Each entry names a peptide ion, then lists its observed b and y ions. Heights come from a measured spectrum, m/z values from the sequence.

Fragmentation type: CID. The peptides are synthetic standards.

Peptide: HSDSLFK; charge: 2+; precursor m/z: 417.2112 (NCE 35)
	{147.113, 47} y_1
	{225.098, 53} b_2
	{247.652, 18} y_4 2+
	{270.624, 18} b_5 2+
	{294.181, 41} y_2
	{340.125, 41} b_3
	{344.158, 18} b_6 2+
	{348.682, 6} y_6 2+
	{427.157, 6} b_4
	{494.297, 53} y_4
	{540.241, 35} b_5
	{609.324, 35} y_5
	{687.310, 94} b_6
	{696.356, 100} y_6

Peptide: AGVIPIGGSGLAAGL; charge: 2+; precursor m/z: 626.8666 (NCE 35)
	{228.134, 14} b_3
	{341.218, 36} b_4
	{551.355, 21} b_6
	{608.377, 64} b_7
	{702.378, 21} y_9
	{912.515, 100} y_11
	{922.536, 7} b_11
	{993.573, 21} b_12
	{1064.610, 36} b_13

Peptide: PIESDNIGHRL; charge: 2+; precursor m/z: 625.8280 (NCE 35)
	{211.144, 10} b_2
	{288.203, 15} y_2
	{340.187, 15} b_3
	{355.209, 7} y_6 2+
	{412.722, 5} y_7 2+
	{425.262, 10} y_3
	{427.219, 8} b_4
	{456.238, 5} y_8 2+
	{482.283, 38} y_4
	{520.760, 30} y_9 2+
	{542.246, 36} b_5
	{560.281, 100} b_10 2+
	{577.302, 19} y_10 2+
	{595.367, 56} y_5
	{656.289, 3} b_6
	{709.410, 36} y_6
	{769.373, 11} b_7
	{824.437, 14} y_7
	{911.469, 40} y_8
	{963.453, 5} b_9
	{1040.512, 62} y_9

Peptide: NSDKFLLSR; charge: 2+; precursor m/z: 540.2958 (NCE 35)
	{175.119, 5} y_1
	{202.082, 10} b_2
	{244.663, 8} y_4 2+
	{262.151, 15} y_2
	{317.109, 8} b_3
	{375.235, 26} y_3
	{382.245, 13} y_6 2+
	{439.758, 21} y_7 2+
	{445.204, 5} b_4
	{483.274, 33} y_8 2+
	{488.319, 54} y_4
	{592.273, 10} b_5
	{635.388, 100} y_5
	{705.357, 8} b_6
	{763.482, 31} y_6
	{818.441, 8} b_7
	{878.509, 21} y_7
	{905.473, 3} b_8

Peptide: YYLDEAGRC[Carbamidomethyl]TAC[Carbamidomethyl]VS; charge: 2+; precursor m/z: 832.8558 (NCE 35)
	{327.134, 7} b_2
	{365.149, 11} y_3
	{427.186, 2} y_7 2+
	{436.186, 4} y_4
	{440.218, 9} b_3
	{455.697, 2} y_8 2+
	{484.727, 4} b_8 2+
	{537.234, 4} y_5
	{555.245, 11} b_4
	{564.743, 7} b_9 2+
	{613.250, 11} y_11 2+
	{615.266, 11} b_10 2+
	{650.785, 13} b_11 2+
	{669.792, 7} y_12 2+
	{684.288, 7} b_5
	{697.264, 7} y_6
	{730.800, 78} b_12 2+
	{751.324, 9} y_13 2+
	{755.325, 9} b_6
	{780.334, 100} b_13 2+
	{812.346, 2} b_7
	{853.365, 7} y_7
	{910.387, 18} y_8
	{968.447, 16} b_8
	{981.424, 11} y_9
	{1110.467, 7} y_10
	{1128.478, 4} b_9
	{1225.494, 9} y_11
	{1229.526, 20} b_10
	{1300.563, 40} b_11
	{1338.578, 4} y_12
	{1460.593, 9} b_12

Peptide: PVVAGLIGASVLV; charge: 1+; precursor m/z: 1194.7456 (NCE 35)
	{424.255, 4} b_5
	{537.340, 20} b_6
	{650.424, 35} b_7
	{658.413, 2} y_7
	{707.445, 15} b_8
	{778.482, 80} b_9
	{865.514, 35} b_10
	{964.583, 33} b_11
	{1077.667, 100} b_12

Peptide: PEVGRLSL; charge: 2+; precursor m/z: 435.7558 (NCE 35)
	{132.102, 3} y_1
	{219.134, 3} y_2
	{227.103, 45} b_2
	{326.171, 13} b_3
	{332.218, 1} y_3
	{370.208, 21} b_7 2+
	{387.229, 6} y_7 2+
	{488.319, 1} y_4
	{539.294, 2} b_5
	{545.341, 33} y_5
	{644.409, 100} y_6
	{652.378, 4} b_6
	{739.410, 4} b_7
	{773.452, 18} y_7

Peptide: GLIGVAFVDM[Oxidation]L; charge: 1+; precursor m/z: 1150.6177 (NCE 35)
	{341.218, 2} b_4
	{394.164, 13} y_3
	{440.287, 6} b_5
	{493.233, 16} y_4
	{511.324, 15} b_6
	{640.301, 96} y_5
	{658.392, 63} b_7
	{711.338, 68} y_6
	{757.461, 100} b_8
	{810.407, 9} y_7
	{867.428, 65} y_8
	{872.488, 38} b_9
	{980.512, 41} y_9
	{1019.523, 86} b_10

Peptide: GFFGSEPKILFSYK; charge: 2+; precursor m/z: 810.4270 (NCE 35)
	{310.176, 6} y_2
	{352.166, 2} b_3
	{397.208, 12} y_3
	{409.187, 2} b_4
	{449.773, 2} y_7 2+
	{496.219, 2} b_5
	{498.300, 4} y_8 2+
	{544.277, 13} y_4
	{606.337, 4} y_10 2+
	{625.262, 7} b_6
	{634.848, 27} y_11 2+
	{657.361, 19} y_5
	{708.382, 89} y_12 2+
	{770.445, 8} y_6
	{781.916, 6} y_13 2+
	{850.409, 3} b_8
	{898.540, 3} y_7
	{963.493, 13} b_9
	{995.592, 100} y_8
	{1076.578, 11} b_10
	{1124.635, 16} y_9
	{1211.667, 14} y_10
	{1223.646, 12} b_11
	{1268.688, 21} y_11
	{1310.678, 9} b_12
	{1415.757, 4} y_12
	{1473.741, 7} b_13

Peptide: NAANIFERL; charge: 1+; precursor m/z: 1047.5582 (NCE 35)
	{371.167, 12} b_4
	{417.246, 2} y_3
	{484.251, 25} b_5
	{564.314, 11} y_4
	{631.320, 8} b_6
	{677.398, 13} y_5
	{760.362, 10} b_7
	{791.441, 11} y_6
	{862.478, 15} y_7
	{916.464, 100} b_8
	{933.515, 16} y_8

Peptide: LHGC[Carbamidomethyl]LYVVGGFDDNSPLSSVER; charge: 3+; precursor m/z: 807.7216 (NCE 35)
	{251.150, 2} b_2
	{304.162, 7} y_2
	{394.219, 17} y_7 2+
	{403.230, 8} y_3
	{422.213, 4} b_7 2+
	{437.735, 3} y_8 2+
	{468.202, 2} b_4
	{471.747, 6} b_8 2+
	{490.262, 23} y_4
	{494.757, 2} y_9 2+
	{500.258, 4} b_9 2+
	{528.768, 4} b_10 2+
	{552.270, 5} y_10 2+
	{577.294, 32} y_5
	{581.286, 7} b_5
	{602.303, 8} b_11 2+
	{609.784, 4} y_11 2+
	{659.816, 9} b_12 2+
	{683.318, 11} y_12 2+
	{690.378, 7} y_6
	{711.828, 15} y_13 2+
	{717.330, 9} b_13 2+
	{740.339, 44} y_14 2+
	{744.350, 20} b_6
	{774.351, 26} b_14 2+
	{787.431, 100} y_7
	{789.873, 49} y_15 2+
	{817.867, 6} b_15 2+
	{839.408, 9} y_16 2+
	{843.418, 69} b_7
	{866.393, 3} b_16 2+
	{874.463, 28} y_8
	{920.939, 9} y_17 2+
	{922.935, 28} b_17 2+
	{942.487, 63} b_8
	{966.451, 19} b_18 2+
	{977.481, 3} y_18 2+
	{988.506, 14} y_9
	{999.508, 16} b_9
	{1009.967, 36} b_19 2+
	{1056.530, 17} b_10
	{1057.497, 11} y_19 2+
	{1059.502, 12} b_20 2+
	{1086.007, 5} y_20 2+
	{1103.533, 15} y_10
	{1124.023, 19} b_21 2+
	{1203.598, 10} b_11
	{1218.560, 16} y_11
	{1318.625, 5} b_12
	{1365.628, 2} y_12
	{1422.650, 3} y_13
	{1433.652, 2} b_13
	{1479.671, 7} y_14
	{1547.695, 3} b_14
	{1634.727, 4} b_15

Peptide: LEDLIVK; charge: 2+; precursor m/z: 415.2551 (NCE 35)
	{147.113, 3} y_1
	{243.134, 31} b_2
	{246.181, 5} y_2
	{358.161, 4} b_3
	{359.265, 4} y_3
	{471.245, 2} b_4
	{472.349, 5} y_4
	{584.329, 3} b_5
	{587.376, 100} y_5
	{683.397, 4} b_6
	{716.419, 28} y_6

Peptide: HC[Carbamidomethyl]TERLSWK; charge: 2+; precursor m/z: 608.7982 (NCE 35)
	{298.097, 56} b_2
	{333.192, 16} y_2
	{399.145, 12} b_3
	{420.224, 8} y_3
	{442.706, 16} b_7 2+
	{528.187, 20} b_4
	{533.308, 12} y_4
	{535.745, 80} b_8 2+
	{540.269, 96} y_8 2+
	{684.288, 12} b_5
	{689.409, 24} y_5
	{797.372, 16} b_6
	{818.452, 12} y_6
	{884.404, 32} b_7
	{919.500, 100} y_7
	{1070.484, 24} b_8
	{1079.530, 68} y_8